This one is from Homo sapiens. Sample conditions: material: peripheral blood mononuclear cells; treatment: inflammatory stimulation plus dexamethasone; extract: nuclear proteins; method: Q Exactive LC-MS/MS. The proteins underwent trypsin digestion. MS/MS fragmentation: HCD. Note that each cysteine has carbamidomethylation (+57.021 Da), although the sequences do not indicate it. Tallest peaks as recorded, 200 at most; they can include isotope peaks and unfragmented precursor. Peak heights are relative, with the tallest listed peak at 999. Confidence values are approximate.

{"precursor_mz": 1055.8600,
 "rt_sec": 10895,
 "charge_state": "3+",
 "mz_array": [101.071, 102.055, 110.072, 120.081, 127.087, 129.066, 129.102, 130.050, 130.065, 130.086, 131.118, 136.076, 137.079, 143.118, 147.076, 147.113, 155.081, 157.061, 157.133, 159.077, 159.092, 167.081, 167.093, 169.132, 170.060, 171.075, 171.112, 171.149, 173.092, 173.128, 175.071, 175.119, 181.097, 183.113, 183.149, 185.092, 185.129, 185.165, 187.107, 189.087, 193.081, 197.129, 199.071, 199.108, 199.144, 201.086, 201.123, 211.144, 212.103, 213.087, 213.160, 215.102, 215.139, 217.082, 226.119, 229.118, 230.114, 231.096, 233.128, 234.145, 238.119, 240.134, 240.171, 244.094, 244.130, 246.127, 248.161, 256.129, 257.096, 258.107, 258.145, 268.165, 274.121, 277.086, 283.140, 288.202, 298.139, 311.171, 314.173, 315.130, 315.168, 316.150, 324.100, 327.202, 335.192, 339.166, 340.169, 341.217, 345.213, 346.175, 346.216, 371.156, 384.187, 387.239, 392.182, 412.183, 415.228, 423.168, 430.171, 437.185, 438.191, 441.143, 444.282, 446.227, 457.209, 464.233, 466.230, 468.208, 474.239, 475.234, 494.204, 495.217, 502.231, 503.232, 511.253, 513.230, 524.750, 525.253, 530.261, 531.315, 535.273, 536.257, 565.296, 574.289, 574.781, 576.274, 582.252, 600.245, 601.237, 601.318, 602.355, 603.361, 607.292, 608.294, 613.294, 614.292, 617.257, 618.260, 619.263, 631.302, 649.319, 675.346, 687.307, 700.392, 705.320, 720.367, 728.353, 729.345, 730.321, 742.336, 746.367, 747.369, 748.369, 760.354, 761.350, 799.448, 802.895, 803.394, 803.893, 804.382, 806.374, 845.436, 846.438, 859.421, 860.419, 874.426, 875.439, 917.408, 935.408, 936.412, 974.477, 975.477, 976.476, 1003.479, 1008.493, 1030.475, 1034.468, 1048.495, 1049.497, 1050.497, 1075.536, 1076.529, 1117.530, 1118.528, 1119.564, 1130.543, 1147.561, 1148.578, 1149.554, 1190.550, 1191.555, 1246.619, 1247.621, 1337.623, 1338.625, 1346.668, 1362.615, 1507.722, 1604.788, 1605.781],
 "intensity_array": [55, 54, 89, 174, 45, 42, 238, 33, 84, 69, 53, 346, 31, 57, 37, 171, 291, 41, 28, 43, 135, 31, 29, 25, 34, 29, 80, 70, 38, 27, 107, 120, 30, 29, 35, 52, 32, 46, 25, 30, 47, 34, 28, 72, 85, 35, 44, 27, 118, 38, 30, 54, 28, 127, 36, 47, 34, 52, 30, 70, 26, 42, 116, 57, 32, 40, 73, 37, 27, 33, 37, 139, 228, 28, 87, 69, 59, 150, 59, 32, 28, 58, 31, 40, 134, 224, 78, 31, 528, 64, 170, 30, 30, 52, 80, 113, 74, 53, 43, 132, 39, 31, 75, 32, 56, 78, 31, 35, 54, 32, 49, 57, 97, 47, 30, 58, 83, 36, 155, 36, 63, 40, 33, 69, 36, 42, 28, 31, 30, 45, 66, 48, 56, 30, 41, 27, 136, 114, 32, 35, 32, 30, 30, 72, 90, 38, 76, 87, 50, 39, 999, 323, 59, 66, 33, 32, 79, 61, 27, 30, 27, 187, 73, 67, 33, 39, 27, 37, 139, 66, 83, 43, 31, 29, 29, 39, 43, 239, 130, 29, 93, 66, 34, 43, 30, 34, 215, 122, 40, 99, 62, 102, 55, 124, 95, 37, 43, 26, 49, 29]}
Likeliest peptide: SSSWKETELVVVDTPGIFDTEVPNAETSK
ID confidence: confident
Molecular formula: C139H217N33O51
Calculated monoisotopic mass: 3164.5401 Da
Error: +5.7 ppm
Matched intensity: 47%
Species: Homo sapiens
Stretches of unproven order: S3-K5, V12-T14, G16-I17
Peak annotations: imm E (102.055) | imm F (120.081) | y1-H2O (129.102) | y1-NH3 (130.086) | a2 (147.076) | y1 (147.113) | b2-H2O (157.061) | y3-H2O^2 (159.092) | b2 (175.071) | y2 (234.145) | int. TPG-H2O (238.119) | b3-H2O (244.094) | int. TPG (256.129) | int. PGI (268.165) | int. PNA (283.140) | int. VDT-H2O (298.139) | int. VPN (311.171) | int. VVD (314.173) | int. NAE (315.130) | int. VDT (316.150) | y3 (335.192) | int. DTPG (371.156) | int. PNAE (412.183) | b4-H2O (430.171) | y4-H2O (446.227) | y4 (464.233) | b8^2 (468.208) | int. PNAET (513.230) | b9^2 (524.750) | b9^2 13C (525.253) | int. PGIFD (530.261) | y5 (535.273) | b10^2 (574.289) | b5 (576.274) | y6-H2O (631.302) | y6 (649.319) | b6-H2O (687.307) | b6 (705.320) | y7-H2O (728.353) | y7-NH3 (729.345) | y7 (746.367) | y7 13C (747.369) | y7 13C2 (748.369) | y15^2 (802.895) | y15^2 13C (803.394) | y15^2 13C2 (803.893) | b7 (806.374) | y8 (845.436) | y8 13C (846.438) | b8-H2O (917.408) | b8 (935.408) | b8 13C (936.412) | y9 (974.477) | y9 13C (975.477) | y9 13C2 (976.476) | b9-H2O (1030.475) | b9 (1048.495) | b9 13C (1049.497) | b9 13C2 (1050.497) | y10 (1075.536) | a10 (1119.564) | b10-NH3 (1130.543) | b10 (1147.561) | y11 (1190.550) | y11 13C (1191.555) | b11 (1246.619) | b11 13C (1247.621) | y12 (1337.623) | y12 13C (1338.625) | y14 (1507.722) | y15 (1604.788) | y15 13C (1605.781)